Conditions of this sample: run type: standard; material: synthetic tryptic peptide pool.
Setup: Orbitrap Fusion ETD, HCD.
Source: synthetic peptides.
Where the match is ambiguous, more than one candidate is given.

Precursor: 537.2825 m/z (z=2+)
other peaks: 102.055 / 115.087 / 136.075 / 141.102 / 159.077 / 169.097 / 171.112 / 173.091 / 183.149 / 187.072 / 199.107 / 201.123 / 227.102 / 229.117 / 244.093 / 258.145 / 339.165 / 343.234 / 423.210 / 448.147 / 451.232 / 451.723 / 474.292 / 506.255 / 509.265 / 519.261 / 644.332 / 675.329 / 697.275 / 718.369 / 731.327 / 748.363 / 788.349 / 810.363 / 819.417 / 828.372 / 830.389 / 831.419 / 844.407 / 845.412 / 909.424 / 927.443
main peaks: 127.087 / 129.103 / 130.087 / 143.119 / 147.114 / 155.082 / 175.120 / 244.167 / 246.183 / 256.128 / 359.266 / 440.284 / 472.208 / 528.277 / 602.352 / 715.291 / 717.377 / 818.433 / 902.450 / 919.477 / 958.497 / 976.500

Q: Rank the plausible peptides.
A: PGTTDQDLVK
Confidence: high, 99%

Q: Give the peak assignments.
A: 147.11 is y_1; 246.18 is y_2; 359.27 is y_3; 474.29 is y_4; 602.35 is y_5; 717.38 is y_6; 818.43 is y_7; 919.48 is y_8; 976.50 is y_9; 155.08 is b_2; 256.13 is b_3; 472.21 is b_5; 715.29 is b_7; 828.37 is b_8; 927.44 is b_9; 129.10 is y_1-H2O; 130.09 is y_1-NH3; 902.45 is y_8-NH3; 451.23 is y_8-H2O++; 451.72 is y_8-NH3++; 958.50 is y_9-H2O; 339.17 is b_4-H2O; 697.28 is b_7-H2O; 810.36 is b_8-H2O; 909.42 is b_9-H2O; 127.09 is a_2; 528.28 is parent-H2O++; 159.08 is int(GT); 201.12 is int(DL-CO); 229.12 is int(DL); 244.09 is int(DQ); 718.37 is y_6 13C

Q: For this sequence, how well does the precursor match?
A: Since the calculated m/z is 537.2773, the error works out to +9.7 ppm.

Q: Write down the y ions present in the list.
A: y1, y2, y3, y4, y5, y6, y7, y8 and y9.